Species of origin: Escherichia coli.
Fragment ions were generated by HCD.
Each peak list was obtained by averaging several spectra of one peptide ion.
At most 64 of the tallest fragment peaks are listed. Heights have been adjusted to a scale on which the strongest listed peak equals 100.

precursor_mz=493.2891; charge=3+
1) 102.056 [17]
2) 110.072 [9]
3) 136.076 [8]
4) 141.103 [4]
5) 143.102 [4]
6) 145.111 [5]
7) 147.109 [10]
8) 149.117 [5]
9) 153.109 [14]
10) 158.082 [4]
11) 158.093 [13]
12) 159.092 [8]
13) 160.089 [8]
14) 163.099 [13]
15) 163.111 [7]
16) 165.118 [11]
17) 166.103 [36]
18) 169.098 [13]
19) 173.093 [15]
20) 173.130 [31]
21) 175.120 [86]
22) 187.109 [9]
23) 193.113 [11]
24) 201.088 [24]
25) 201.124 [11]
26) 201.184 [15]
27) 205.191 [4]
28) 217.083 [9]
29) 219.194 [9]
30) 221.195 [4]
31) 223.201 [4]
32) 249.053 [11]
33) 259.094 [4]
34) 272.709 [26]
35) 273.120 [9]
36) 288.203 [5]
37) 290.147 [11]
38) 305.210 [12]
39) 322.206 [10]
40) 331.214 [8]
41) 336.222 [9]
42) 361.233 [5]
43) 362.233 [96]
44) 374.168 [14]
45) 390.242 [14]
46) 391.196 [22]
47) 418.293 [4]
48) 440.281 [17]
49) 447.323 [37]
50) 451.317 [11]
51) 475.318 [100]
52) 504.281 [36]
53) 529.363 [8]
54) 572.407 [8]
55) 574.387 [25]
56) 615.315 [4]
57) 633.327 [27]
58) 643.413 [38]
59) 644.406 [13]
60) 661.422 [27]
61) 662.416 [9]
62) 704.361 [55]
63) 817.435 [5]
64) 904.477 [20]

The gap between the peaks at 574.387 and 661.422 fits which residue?
Here the gap is 87.035, a match for serine (S) with its residue mass of 87.032.

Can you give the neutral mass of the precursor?
In daltons, 1476.845, from (m/z − 1.00728) × 3.

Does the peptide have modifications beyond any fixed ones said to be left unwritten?
Yes, an iTRAQ 8-plex tag on the N-terminus.

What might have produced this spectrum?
{"(+304.21)-GIVSIAELTDR": 0.99}

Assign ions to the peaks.
102.056 = imm E, 158.093 = y1-NH3, 169.098 = internal VS-H2O, 173.093 = internal AE-CO, 173.130 = internal SI-CO, 175.120 = y1, 187.109 = internal VS, 201.088 = internal AE, 201.124 = internal SI, 217.083 = internal TD, 273.120 = y2-NH3, 290.147 = y2, 305.210 = tag ion, 362.233 = b1, 374.168 = y3-NH3, 391.196 = y3, 447.323 = a2, 475.318 = b2, 504.281 = y4, 574.387 = b3, 615.315 = y5-H2O, 633.327 = y5, 643.413 = b4-H2O, 644.406 = b4-H2O 13C, 661.422 = b4, 662.416 = b4 13C, 704.361 = y6, 817.435 = y7, 904.477 = y8

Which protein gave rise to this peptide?
Uncharacterized HTH-type transcriptional regulator YgbI (ygbI, P52598), residues 18 to 28.